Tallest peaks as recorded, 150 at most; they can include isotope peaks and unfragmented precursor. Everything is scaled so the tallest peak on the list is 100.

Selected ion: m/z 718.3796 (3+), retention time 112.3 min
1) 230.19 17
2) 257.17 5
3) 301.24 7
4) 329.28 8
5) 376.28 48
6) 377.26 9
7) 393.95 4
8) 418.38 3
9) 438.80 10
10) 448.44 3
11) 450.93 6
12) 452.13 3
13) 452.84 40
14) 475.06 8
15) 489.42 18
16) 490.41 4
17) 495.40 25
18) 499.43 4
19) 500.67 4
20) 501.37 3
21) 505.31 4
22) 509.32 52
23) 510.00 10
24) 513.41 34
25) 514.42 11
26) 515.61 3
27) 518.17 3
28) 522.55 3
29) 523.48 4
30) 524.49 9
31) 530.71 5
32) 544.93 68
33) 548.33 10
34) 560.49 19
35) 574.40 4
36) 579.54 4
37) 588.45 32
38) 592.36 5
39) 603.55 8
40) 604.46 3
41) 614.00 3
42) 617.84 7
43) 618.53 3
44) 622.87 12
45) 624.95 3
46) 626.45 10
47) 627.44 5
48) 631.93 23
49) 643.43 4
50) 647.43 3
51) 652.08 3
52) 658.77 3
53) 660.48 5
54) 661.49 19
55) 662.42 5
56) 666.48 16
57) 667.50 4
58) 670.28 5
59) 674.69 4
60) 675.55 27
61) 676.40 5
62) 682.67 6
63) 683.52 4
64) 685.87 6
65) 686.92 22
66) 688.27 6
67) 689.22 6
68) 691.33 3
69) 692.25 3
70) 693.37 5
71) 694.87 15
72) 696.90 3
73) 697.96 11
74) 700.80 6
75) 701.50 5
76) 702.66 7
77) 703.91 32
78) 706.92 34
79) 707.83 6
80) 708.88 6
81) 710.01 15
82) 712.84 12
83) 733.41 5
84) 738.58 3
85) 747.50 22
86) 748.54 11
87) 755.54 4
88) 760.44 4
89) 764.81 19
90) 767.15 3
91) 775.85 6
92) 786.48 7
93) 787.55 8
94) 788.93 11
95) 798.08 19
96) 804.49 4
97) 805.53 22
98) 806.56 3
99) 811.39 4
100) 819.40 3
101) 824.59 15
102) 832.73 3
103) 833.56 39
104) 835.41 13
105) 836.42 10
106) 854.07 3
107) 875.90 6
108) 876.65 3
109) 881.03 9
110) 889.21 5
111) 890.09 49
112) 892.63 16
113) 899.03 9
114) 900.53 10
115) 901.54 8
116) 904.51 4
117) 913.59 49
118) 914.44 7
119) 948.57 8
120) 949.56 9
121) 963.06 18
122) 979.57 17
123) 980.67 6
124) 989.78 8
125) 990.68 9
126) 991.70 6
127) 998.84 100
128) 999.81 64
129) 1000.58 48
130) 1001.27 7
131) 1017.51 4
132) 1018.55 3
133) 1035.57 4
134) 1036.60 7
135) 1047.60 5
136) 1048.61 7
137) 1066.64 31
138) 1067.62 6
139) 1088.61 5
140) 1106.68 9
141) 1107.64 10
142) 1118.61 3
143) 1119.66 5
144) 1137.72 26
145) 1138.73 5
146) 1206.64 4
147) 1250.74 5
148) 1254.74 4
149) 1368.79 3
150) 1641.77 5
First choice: (+229.16)-FAGSENLSAFNC(+57.02)LHK(+229.16)
Chance of being right: 90%
Precursor error: +1.3 ppm
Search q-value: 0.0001
Protein: Anaphase-promoting complex subunit 1 (ANAPC1, Q9H1A4)
Species: Homo sapiens
Measured neutral mass: 2152.117 Da
Labelled peaks: y1 = 376.28, b7^2 = 475.06, y2-H2O = 495.40, b3 = 505.31, b8-H2O^2 = 509.32, y2 = 513.41, y2 isotope = 514.42, y6^2 = 524.49, b9-H2O^2 = 544.93, b4 = 592.36, y8^2 = 603.55, y3 = 626.45, b11-H2O^2 = 675.55, b12^2 = 764.81, y4 = 786.48, b6 = 835.41, y5 = 900.53, y5 isotope = 901.54, b7 = 948.57, b8 = 1035.57, y6 = 1047.60, b9 = 1106.68, y7 = 1118.61

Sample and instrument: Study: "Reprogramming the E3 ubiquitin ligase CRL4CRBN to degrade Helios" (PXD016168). This sample is of Homo sapiens origin. Recorded for this sample: run type: fraction series; strain: Jurkat; material: cells; health: T-cell acute lymphoblastic leukemia cell line; time: 4 hours; tmt channels: vehicle (DMSO) x3, ALV1 1 µM, ALV2 1 µM; fraction: 8. The protease here was trypsin. Recorded with CID fragmentation (instrument: Orbitrap Fusion Lumos). Fragment masses are of low resolution, good to about 0.5 m/z.